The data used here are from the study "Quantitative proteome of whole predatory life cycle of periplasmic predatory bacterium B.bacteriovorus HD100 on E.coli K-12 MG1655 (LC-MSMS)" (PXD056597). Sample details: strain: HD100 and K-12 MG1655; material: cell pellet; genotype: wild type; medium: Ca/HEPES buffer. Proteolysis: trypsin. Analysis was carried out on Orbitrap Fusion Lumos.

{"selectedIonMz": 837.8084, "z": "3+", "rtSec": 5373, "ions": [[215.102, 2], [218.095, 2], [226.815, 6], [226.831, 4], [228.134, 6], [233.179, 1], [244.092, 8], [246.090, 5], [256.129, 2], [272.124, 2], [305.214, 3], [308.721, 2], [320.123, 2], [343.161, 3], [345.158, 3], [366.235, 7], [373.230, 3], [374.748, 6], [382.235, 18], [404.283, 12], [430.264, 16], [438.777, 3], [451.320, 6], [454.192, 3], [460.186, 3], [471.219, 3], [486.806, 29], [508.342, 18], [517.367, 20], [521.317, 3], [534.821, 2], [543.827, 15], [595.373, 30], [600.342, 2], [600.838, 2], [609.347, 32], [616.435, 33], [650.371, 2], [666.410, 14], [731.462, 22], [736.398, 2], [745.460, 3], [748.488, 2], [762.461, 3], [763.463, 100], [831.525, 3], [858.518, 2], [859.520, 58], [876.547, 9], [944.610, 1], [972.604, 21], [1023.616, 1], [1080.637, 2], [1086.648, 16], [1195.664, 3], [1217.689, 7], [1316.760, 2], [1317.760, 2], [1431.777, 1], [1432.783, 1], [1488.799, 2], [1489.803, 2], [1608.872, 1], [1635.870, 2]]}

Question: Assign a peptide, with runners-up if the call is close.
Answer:
1) (+304.21)-VIVDQINMVDGFLPASGK(+304.21)	99%

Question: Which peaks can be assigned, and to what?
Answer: y1+ at 451.32, y2+ at 508.34, y3+ at 595.37, y4+ at 666.41, y5+ at 763.46, y5++ at 382.24, y6+ at 876.55, y6++ at 438.78, y7+ at 1023.62, y8+ at 1080.64, y9+ at 1195.66, b1+ at 404.28, b2+ at 517.37, b3+ at 616.44, b4+ at 731.46, b5+ at 859.52, b6+ at 972.60, b7+ at 1086.65, b8+ at 1217.69, b9+ at 1316.76, b10+ at 1431.78, b11+ at 1488.80, b12+ at 1635.87, y5-H2O+ at 745.46, y5-H2O++ at 373.23, y6-NH3++ at 430.26, a5+ at 831.53, a6+ at 944.61, int VD at 215.10, int NM-CO at 218.10, int IN at 228.13, int DQ at 244.09, int NM at 246.09, int PAS at 256.13, int VDG at 272.12, int DGF at 320.12, int VDQ at 343.16, int NMV at 345.16, int NMVD at 460.19, int DQIN at 471.22, cleaved tag at 305.21, b9+ isotope at 1317.76, b10+ isotope at 1432.78, b11+ isotope at 1489.80